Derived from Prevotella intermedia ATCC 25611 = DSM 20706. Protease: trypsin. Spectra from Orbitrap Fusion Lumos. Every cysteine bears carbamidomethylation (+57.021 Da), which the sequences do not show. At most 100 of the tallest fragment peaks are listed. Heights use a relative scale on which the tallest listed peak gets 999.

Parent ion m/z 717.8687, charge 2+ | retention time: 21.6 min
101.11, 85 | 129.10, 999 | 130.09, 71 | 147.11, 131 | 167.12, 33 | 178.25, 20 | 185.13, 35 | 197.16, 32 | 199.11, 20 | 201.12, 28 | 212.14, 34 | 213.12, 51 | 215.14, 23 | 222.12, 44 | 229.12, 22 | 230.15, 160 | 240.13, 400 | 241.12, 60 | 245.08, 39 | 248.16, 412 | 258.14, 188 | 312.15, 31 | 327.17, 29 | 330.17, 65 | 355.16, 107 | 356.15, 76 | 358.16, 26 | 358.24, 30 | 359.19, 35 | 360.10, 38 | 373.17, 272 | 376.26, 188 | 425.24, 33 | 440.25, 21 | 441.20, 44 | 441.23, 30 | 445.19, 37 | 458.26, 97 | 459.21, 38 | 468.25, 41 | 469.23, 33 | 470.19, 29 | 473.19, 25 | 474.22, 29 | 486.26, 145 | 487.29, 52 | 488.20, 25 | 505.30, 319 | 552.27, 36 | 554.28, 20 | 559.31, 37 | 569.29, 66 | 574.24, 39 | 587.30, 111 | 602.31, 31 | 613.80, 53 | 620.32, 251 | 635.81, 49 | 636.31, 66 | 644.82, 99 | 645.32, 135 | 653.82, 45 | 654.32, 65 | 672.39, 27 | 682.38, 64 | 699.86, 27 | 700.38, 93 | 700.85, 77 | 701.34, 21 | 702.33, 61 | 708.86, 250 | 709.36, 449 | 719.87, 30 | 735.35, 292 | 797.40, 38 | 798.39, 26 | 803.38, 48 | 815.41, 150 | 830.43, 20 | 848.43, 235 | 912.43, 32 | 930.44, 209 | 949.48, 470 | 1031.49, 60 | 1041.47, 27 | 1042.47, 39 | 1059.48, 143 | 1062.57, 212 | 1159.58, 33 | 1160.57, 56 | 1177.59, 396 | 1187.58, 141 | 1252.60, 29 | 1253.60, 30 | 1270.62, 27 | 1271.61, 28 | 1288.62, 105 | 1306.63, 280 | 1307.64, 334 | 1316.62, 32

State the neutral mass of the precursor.
1433.723 Da. Working: subtract the proton mass 1.00728 from the m/z, then multiply by 2.

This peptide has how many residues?
The peptide has 12 residues.

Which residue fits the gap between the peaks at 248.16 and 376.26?
The peaks are 128.10 apart, matching lysine (K) with residue mass 128.09.

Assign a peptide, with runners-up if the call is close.
KEDLTIDDEKTK - 99%

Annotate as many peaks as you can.
101.11 [a1], 129.10 [y1-H2O], 130.09 [y1-NH3], 147.11 [y1], 201.12 [int(DL-CO)], 215.14 [int(LT)], 229.12 [int(DL)], 230.15 [a2], 240.13 [b2-H2O], 241.12 [b2-NH3], 245.08 [int(ED)], 248.16 [y2], 258.14 [b2], 312.15 [int(DLT-H2O)], 330.17 [int(DLT)], 355.16 [b3-H2O], 356.15 [b3-NH3], 358.16 [int(EDL)], 358.24 [y3-H2O], 359.19 [int(EKT)], 360.10 [int(DDE)], 373.17 [b3], 376.26 [y3], 445.19 [int(TIDD)], 458.26 [a4], 459.21 [int(EDLT)], 468.25 [b4-H2O], 469.23 [b4-NH3], 473.19 [int(IDDE)], 474.22 [int(DEKT)], 486.26 [b4], 487.29 [y4-H2O], 488.20 [int(DDEK)], 505.30 [y4], 559.31 [a5], 569.29 [b5-H2O], 587.30 [b5], 602.31 [y5-H2O], 620.32 [y5], 635.81 [b11-H2O^2], 636.31 [b11-H2O^2+i], 644.82 [b11^2], 645.32 [b11^2+i], 653.82 [y11^2], 654.32 [y11^2+i], 672.39 [a6], 682.38 [b6-H2O], 700.38 [b6], 708.86 [p-H2O^2], 709.36 [p-NH3^2], 735.35 [y6], 797.40 [b7-H2O], 798.39 [b7-NH3], 815.41 [b7], 848.43 [y7], 912.43 [b8-H2O], 930.44 [b8], 949.48 [y8], 1031.49 [a9], 1041.47 [b9-H2O], 1059.48 [b9], 1062.57 [y9], 1159.58 [y10-H2O], 1160.57 [y10-NH3], 1177.59 [y10], 1187.58 [b10], 1270.62 [b11-H2O], 1271.61 [b11-H2O+i], 1288.62 [b11], 1306.63 [y11], 1307.64 [y11+i]

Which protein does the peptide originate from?
Uncharacterized protein (CTM46_04830, A0A2D3LJP1), residues 75 to 86 (shared; other genes: 12).